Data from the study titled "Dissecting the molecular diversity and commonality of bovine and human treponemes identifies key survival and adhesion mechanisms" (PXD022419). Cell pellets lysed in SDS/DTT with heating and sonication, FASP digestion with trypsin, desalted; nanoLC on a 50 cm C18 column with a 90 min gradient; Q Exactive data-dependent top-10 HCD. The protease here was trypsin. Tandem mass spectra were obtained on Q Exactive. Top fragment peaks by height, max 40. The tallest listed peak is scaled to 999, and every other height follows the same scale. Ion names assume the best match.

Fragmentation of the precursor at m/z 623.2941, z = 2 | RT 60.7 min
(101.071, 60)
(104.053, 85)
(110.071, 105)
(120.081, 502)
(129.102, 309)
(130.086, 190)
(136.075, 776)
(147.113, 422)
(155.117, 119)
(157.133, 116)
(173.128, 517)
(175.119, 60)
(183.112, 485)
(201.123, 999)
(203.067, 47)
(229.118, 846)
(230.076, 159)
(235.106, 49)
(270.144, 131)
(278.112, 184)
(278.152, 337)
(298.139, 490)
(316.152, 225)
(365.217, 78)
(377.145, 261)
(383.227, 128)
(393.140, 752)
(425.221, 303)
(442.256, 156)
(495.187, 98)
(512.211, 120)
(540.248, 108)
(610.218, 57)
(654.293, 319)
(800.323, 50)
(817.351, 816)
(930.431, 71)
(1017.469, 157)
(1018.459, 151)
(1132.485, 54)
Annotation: y1 +K at 147.113 | y2 +M at 278.152 | y3 +F at 425.221 | y4 +D at 540.248 | y5 +N at 654.293 | y6 +Y at 817.351 | y7 +I at 930.431 | y8 +S at 1017.469 | b2 +LD at 229.118 | b3 +S at 316.152 | y1-18 at 129.102 | y1-17 at 130.086 | y6-17 at 800.323 | b3-18 at 298.139 | a2 at 201.123 | internal DS at 203.067 | internal ND at 230.076 | internal YN at 278.112 | internal NDF at 377.145 | internal YND at 393.140 | immonium M at 104.053 | immonium F at 120.081 | immonium Y at 136.075
Proposed sequence: LDSIYNDFMK
Est. probability: 99%
Mods: none; Molecular formula: C56H84N12O18S; Calculated monoisotopic mass: 1244.5747 Da; Share of listed intensity explained: 77%; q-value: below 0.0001; Stretches of unproven order: L1-D2